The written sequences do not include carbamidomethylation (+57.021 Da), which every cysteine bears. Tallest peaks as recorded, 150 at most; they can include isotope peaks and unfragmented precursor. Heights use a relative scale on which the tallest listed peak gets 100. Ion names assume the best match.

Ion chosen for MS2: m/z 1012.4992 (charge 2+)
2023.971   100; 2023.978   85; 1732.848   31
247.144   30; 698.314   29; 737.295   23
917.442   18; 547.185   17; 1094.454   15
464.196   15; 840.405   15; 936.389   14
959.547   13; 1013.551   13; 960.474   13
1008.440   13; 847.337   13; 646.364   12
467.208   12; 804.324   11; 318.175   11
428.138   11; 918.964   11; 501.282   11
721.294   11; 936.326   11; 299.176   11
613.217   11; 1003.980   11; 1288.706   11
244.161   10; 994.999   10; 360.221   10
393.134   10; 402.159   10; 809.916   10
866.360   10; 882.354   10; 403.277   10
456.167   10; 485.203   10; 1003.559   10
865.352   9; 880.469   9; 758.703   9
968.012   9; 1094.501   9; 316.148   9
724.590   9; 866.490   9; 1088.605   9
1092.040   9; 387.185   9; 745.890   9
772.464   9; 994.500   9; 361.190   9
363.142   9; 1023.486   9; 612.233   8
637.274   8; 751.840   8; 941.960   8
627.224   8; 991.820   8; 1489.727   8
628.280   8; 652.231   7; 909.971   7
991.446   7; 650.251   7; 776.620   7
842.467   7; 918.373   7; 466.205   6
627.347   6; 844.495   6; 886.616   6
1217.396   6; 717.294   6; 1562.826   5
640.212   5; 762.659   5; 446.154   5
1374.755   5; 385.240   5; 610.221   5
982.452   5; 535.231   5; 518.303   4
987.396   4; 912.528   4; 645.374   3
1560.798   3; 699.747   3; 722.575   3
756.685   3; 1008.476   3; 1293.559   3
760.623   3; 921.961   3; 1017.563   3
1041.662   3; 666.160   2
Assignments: 2023.978 [precursor], 1732.848 [b18], 247.144 [b2], 737.295 [y8], 917.442 [b19(2+)], 1094.454 [y12], 464.196 [y5], 936.389 [y10], 847.337 [y9-H2O], 1003.980 [precursor-NH3(2+)], 360.221 [b3], 402.159 [int. AQSD], 866.360 [y9 M+1], 865.352 [y9], 1088.605 [b11], 772.464 [b7], 1489.727 [b15], 650.251 [y7], 918.373 [y10-H2O], 627.347 [b6-NH3], 1374.755 [b14], 535.231 [y6], 912.528 [b9-H2O], 1560.798 [b16], 1017.563 [b10]
Putative peptide: FVIANVKASSAAQSDAGDTTA
Probability: 0.99
Mods: none; Molecular formula: C85H138N24O33; Monoisotopic mass: 2022.9858 Da; Intensity explained: 32%; Neutral mass: 2022.984 Da; Termini: one end was not made by the enzyme; Order not shown by the fragments: F1-V2, A4-K7, A8-S9, G17-D18, T20-A21

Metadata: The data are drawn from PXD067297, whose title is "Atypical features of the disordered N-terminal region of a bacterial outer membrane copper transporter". Sample organism: Caulobacter vibrioides NA1000. The sample: strain: NA1000; medium: PYE. Protease used: trypsin. The measurements were made on timsTOF Pro.